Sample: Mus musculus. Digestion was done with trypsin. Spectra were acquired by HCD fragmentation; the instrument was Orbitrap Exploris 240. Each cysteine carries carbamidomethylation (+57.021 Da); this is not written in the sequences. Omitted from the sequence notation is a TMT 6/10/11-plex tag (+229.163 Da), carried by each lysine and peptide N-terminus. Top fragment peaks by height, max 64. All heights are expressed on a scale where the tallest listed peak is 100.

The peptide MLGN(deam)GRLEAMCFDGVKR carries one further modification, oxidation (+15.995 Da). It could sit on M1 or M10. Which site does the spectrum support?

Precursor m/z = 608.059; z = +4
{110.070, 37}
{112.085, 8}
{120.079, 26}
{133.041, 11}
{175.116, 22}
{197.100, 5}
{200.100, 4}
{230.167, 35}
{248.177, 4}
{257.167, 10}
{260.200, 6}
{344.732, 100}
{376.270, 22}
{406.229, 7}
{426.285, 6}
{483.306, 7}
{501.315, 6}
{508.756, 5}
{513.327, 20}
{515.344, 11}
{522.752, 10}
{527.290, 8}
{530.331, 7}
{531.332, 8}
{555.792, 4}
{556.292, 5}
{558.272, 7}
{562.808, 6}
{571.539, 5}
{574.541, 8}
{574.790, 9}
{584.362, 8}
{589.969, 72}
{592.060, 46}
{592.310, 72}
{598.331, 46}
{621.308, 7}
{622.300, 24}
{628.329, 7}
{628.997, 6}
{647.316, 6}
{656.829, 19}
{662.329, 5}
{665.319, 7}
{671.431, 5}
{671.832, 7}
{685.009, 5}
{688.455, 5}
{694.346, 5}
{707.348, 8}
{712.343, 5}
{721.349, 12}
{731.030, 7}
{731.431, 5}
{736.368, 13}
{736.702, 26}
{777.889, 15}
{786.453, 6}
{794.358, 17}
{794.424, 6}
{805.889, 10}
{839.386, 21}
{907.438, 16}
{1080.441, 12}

For y(13)^3+ at 589.969, y(9)^2+ at 656.829 and y(11)^2+ at 777.889, M1 gives a match and placement on M10 gives none. The modification resides on M1; written in full, M(ox)LGN(deam)GRLEAMCFDGVKR.

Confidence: 0.95
Peak assignments: 175.116 y(1) +R | 688.455 y(4) +GVK | 344.732 y(4)^2+ | 555.792 y(7)^2+ +CFD | 621.308 y(8)^2+ +M | 656.829 y(9)^2+ +A | 721.349 y(10)^2+ +E | 777.889 y(11)^2+ +L | 589.969 y(13)^3+ +GR | 647.316 y(15)^3+ +GN(deam) | 685.009 y(16)^3+ +L | 662.329 b(4) | 515.344 y(2)-NH3 | 671.431 y(4)-NH3 | 786.453 y(5)-NH3 | 712.343 y(10)-H2O^2+ | 426.285 b(2)-CH4SO | 483.306 b(3)-CH4SO | 598.331 b(4)-CH4SO | 592.060 prec-CH4SO^4+ | 112.085 immonium R-NH3 | 120.079 immonium F | 133.041 immonium C(cam) | 230.167 whole tag | 556.292 y(7)^2+ isotope | 592.310 prec-CH4SO^4+ isotope